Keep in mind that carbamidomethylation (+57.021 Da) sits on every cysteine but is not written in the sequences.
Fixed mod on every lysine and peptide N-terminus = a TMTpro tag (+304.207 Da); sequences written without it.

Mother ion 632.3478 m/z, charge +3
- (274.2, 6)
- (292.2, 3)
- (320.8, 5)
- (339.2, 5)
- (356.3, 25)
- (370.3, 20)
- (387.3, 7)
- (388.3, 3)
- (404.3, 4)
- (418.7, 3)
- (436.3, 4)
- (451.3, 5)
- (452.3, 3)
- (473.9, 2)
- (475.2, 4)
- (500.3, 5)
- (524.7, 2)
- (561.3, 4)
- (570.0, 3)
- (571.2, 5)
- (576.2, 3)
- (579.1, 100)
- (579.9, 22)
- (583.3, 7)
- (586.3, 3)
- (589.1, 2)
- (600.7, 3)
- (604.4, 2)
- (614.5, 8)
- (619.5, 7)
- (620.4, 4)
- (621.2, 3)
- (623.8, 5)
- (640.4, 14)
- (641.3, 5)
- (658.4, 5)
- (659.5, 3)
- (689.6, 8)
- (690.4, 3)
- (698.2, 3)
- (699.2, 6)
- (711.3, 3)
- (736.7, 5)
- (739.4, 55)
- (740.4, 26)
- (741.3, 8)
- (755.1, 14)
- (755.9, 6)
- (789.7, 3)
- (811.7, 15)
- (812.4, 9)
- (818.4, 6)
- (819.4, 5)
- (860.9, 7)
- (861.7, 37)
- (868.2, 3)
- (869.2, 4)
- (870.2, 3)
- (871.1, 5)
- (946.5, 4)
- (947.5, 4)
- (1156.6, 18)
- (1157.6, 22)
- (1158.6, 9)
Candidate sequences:
1. M(ox)MGVPLQCSALLVR, probability 65%
2. MM(ox)GVPLQCSALLVR, probability 30%
Same sequence; the site is what is uncertain.
Taxon: Rattus norvegicus
Observed mass: 1894.022 Da
Marked peaks (top candidate):
m/z 274.2: y2
m/z 370.3: b4++ or y3-NH3
m/z 387.3: y3
m/z 473.9: y8++
m/z 500.3: y4
m/z 579.1: y10++
m/z 583.3: b2
m/z 640.4: b3 or y6-H2O
m/z 658.4: y6
m/z 659.5: y6 iso1
m/z 739.4: b4
m/z 740.4: b4 iso1
m/z 755.1: b11++
m/z 811.7: b12++
m/z 946.5: y8
m/z 1156.6: y10

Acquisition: The sample derives from Rattus norvegicus. The sample: strain: Sprague Dawley; material: supraoptic nucleus (neuronal cell bodies); group: treatments mixed within TMT plex: control and 48 h water deprivation; fraction: 13. Proteolytic enzyme: trypsin. Spectra were recorded on Orbitrap Fusion Lumos using CID fragmentation. Fragment m/z values are accurate only to about 0.5.